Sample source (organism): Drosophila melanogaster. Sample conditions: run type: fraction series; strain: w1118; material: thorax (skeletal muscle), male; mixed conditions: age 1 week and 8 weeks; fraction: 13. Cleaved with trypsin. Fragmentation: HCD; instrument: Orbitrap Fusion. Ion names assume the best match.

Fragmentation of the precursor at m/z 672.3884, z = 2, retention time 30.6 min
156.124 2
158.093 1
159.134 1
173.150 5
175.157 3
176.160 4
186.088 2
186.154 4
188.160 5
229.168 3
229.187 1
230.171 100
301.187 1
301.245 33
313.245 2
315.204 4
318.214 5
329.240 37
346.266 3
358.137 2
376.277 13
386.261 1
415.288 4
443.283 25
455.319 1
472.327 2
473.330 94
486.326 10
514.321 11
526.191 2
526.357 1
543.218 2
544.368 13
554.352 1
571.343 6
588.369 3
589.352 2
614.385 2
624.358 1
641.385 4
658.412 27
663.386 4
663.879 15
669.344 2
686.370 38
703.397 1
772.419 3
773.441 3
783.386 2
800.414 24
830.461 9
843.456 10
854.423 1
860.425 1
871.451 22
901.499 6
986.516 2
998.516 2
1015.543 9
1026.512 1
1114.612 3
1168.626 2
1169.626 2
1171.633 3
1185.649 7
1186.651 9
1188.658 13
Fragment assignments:
376.277 → y1
473.330 → y2
544.368 → y3
658.412 → y4
773.441 → y5
830.461 → y6
901.499 → y7
1015.543 → y8
329.240 → b1
443.283 → b2
514.321 → b3
571.343 → b4
686.370 → b5
800.414 → b6
871.451 → b7
455.319 → y2-H2O
526.357 → y3-H2O
641.385 → y4-NH3
998.516 → y8-NH3
669.344 → b5-NH3
783.386 → b6-NH3
854.423 → b7-NH3
301.245 → a1
415.288 → a2
486.326 → a3
772.419 → a6
843.456 → a7
663.386 → p-H2O^2
663.879 → p-NH3^2
158.093 → int. NA-CO
186.088 → int. NA
358.137 → int. NAGD
230.171 → cleaved tag
Match: [TMT6plex]-VNAGDNAPK[TMT6plex]
Est. probability: 99%
Mods: a TMT 6/10/11-plex tag on the N-terminus and a TMT 6/10/11-plex tag on K9; Elemental formula: C52[13C]8H100N14[15N]2O18; Intensity explained: 84%; Taxon: Drosophila melanogaster; Precursor neutral mass: 1342.762 Da